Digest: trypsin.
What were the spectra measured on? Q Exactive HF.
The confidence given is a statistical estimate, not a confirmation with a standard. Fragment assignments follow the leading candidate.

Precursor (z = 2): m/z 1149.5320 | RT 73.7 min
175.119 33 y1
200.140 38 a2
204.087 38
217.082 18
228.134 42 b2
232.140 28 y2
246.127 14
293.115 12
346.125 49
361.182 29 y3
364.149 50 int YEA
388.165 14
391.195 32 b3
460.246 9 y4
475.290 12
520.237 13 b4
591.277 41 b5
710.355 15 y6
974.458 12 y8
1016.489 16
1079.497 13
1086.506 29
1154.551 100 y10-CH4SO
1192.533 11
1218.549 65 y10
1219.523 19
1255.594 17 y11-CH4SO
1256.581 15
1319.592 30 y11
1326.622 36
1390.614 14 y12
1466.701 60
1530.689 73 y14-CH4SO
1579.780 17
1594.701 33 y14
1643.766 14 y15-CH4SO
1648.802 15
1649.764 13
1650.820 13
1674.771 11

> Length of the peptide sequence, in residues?
20 residues.

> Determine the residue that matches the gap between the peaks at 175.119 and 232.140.
They sit 57.021 apart, and that matches glycine (G) (residue mass 57.021).

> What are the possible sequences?
NLYEAIGM[Oxidation]ATPM[Oxidation]YTSYVEGR (high)

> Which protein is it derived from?
Ig-like domain-containing protein (DPMN_093215, A0A9D4R1N1), residues 198 to 217.

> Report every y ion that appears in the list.
y1, y2, y3, y4, y6, y8, y10, y11, y12 and y14.

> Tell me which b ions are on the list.
b2, b3, b4 and b5.